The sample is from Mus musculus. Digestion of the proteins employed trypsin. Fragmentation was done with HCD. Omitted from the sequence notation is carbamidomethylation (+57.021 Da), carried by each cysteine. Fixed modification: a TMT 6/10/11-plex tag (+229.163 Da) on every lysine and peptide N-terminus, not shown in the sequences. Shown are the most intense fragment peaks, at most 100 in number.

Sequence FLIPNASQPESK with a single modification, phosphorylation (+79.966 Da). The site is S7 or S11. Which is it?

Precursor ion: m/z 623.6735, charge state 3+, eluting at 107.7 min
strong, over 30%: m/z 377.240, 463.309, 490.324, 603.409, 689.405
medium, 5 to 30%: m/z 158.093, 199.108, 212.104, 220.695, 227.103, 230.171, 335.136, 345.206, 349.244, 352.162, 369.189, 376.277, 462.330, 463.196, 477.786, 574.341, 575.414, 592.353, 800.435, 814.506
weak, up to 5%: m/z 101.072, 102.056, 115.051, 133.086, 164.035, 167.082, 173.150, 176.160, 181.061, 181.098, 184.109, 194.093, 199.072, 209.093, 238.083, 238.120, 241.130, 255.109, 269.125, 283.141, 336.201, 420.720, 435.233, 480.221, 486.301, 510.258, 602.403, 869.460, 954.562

y2 at 463.309, y3 at 592.353 and y4 at 689.405 can be matched with the modification on S7, but not with it on S11. The site turns out to be S7: FLIPNAS(+79.97)QPESK.

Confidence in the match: 0.99
Fragment ions: 101.072 imm Q | 102.056 imm E | 184.109 int(PN-CO) | 199.108 int(PE-CO) | 209.093 int(PE-H2O) | 212.104 int(PN) | 227.103 int(PE) | 230.171 tag ion | 283.141 int(PNA) | 336.201 y4-H2O^2+ | 345.206 y4^2+ | 349.244 a1 | 376.277 y1 | 377.240 b1 | 462.330 a2 | 463.309 y2 | 490.324 b2 | 574.341 y3-H2O | 575.414 a3 | 592.353 y3 | 603.409 b3 | 689.405 y4 | 800.435 y5-NH3 | 814.506 b5 | 954.562 b7-H3PO4